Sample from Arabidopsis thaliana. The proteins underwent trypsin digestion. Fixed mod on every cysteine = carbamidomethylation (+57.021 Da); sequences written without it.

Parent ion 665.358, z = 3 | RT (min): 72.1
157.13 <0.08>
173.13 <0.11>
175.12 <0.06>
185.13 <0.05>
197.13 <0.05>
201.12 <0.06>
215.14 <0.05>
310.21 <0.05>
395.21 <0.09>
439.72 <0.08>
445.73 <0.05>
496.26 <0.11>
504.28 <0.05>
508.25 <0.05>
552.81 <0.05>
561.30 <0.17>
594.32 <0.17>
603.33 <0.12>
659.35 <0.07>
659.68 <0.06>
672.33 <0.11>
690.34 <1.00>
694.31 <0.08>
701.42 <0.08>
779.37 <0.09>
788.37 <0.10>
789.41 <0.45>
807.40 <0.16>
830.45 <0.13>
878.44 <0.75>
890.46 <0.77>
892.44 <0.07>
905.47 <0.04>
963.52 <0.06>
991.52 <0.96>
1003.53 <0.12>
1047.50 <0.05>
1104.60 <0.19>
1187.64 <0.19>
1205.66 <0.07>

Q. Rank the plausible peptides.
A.
#1 AVAEHGELALITVEGSQAAK - 99%

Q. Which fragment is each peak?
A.
504.28	y5
561.30	y6
690.34	y7
789.41	y8
395.21	y8^2
890.46	y9
445.73	y9^2
1003.53	y10
508.25	b5
694.31	b7
807.40	b8
878.44	b9
439.72	b9^2
991.52	b10
496.26	b10^2
1104.60	b11
552.81	b11^2
1205.66	b12
603.33	b12^2
201.12	y2-NH3
672.33	y7-H2O
1187.64	b12-H2O
963.52	a10
659.35	prec-H2O^3
659.68	prec-NH3^3
157.13	int. LA-CO
185.13	int. LA
197.13	int. IT-H2O
215.14	int. IT